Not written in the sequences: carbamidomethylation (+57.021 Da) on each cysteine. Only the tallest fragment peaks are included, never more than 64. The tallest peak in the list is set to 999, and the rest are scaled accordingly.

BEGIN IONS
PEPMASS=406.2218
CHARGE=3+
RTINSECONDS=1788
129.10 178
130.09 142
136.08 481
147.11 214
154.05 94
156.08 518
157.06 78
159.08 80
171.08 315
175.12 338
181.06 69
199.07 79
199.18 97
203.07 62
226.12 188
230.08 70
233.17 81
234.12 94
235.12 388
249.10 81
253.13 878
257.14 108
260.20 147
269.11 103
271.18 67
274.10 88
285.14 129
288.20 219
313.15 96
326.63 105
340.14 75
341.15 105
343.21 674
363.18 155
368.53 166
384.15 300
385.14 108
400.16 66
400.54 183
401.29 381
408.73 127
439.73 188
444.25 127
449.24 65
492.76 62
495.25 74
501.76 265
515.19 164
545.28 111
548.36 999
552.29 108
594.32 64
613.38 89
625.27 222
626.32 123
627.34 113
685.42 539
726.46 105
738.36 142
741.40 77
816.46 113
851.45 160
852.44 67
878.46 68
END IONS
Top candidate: IPQHFDILPH
Confidence in the match: 0.99
Modified residues: none
Formula: C58H85N15O14
Calculated mass: 1215.6400 Da
Mass error: +2.9 ppm
Explained intensity: 28%
Bond coverage: 8 of 9
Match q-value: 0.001
Observed mass: 1215.644 Da
Cleavage: one end was not made by the enzyme
Stretches of unproven order: P2-Q3
Fragment assignments: 156.08: y1+, 235.12: y2-H2O+, 253.13: y2+, 363.18: PQH internal, 368.53: y9+++, 400.54: precursor-NH3+++, 439.73: y7++, 495.25: y8-NH3++, 552.29: y9++, 594.32: y5+, 625.27: PQHFD internal, 738.36: b6+, 741.40: y6+, 851.45: b7+, 878.46: y7+

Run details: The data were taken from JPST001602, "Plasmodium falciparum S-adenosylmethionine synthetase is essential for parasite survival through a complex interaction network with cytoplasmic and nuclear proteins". The sample was digested using trypsin. How were the ions fragmented? By HCD.